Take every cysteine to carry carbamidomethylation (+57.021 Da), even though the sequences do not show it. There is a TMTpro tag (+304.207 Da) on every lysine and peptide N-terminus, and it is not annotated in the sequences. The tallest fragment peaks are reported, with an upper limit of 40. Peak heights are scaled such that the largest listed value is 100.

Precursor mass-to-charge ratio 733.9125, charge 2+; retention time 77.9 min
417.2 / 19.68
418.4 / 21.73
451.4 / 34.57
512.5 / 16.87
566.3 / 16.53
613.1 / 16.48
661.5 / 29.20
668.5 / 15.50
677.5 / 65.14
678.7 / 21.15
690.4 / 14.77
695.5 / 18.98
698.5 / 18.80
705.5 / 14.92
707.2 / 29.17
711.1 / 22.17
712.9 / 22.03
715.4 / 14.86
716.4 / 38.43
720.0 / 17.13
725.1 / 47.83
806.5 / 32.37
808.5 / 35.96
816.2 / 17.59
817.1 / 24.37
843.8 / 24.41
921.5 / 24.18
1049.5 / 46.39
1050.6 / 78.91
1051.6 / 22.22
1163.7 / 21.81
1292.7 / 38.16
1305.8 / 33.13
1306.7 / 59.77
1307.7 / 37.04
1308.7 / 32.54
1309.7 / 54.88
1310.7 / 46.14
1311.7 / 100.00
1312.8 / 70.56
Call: LNEFLELER
P(correct): 99%
Molecular formula: C60[13C]7H108N14[15N]2O20
Precursor error: +0.2 ppm
Matched intensity: 32%
Bonds covered: 7 of 8
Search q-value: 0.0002
Measured neutral mass: 1465.810 Da
Identified fragments:
ion	m/z
y3	417.2
b1	418.4
b3	661.5
prec-H2O^2	725.1
y6	806.5
b4	808.5
b5	921.5
y8	1049.5
b6	1050.6
b6 iso1	1051.6
b7	1163.7
b8	1292.7

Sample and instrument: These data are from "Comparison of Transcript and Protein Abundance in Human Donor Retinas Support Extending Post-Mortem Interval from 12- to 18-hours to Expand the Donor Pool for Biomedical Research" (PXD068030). The sample comes from Homo sapiens. Sample details: material: retina (macular punch inferior to fovea); mixed in multiplex: post-mortem interval 12 h and 18 h, 7 donors; fraction: high pH fraction 24% acetonitrile. Proteins were subjected to digestion with trypsin. Instrument: Orbitrap Eclipse, CID. Fragments were measured at unit resolution, so match them within 0.5 m/z.